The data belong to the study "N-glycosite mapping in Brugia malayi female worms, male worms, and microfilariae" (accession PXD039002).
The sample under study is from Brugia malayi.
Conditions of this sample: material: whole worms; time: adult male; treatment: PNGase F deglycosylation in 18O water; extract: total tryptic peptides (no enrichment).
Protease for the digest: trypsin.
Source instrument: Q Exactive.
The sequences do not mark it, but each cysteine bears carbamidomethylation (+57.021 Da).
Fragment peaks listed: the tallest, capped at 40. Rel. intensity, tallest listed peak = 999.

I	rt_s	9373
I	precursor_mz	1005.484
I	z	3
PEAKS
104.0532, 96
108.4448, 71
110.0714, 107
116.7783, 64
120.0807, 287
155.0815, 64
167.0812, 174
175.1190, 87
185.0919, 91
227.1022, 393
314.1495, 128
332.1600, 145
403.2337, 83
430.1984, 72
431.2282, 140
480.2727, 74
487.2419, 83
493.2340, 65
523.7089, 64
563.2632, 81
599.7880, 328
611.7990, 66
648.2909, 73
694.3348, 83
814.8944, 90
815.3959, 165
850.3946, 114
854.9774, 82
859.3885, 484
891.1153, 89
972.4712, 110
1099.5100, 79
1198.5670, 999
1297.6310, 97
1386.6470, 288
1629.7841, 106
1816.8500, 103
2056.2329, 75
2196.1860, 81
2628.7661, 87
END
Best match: GLEGGPENSTISMLPSFVPELPNGTEEGR
Certainty: high
Explained intensity: 75%
Bond coverage: 7 of 28
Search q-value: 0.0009
Protein match: Hexokinase (Bm4678, A0A0K0JFP3)
Taxon: Brugia malayi
Order not shown by the fragments: G1-L14, P15-F17, P19-E20, P22-N23, G24-G28
Peak identities: 1198.57 y11, 859.39 y8, 227.10 int. PE, 599.79 y11(2+), 1386.65 b14, 120.08 imm(F), 167.08 int. PS-18, 815.40 y15(2+) 13C, 332.16 int. ISM, 431.23 int. PSFV, 314.15 int. ISM-18, 972.47 y9, 1816.85 b18, 1297.63 y12, 104.05 imm(M), 185.09 int. PS, 814.89 y15(2+), 175.12 y1, 648.29 y6, 430.20 y8(2+), 493.23 b6-18, 155.08 int. GP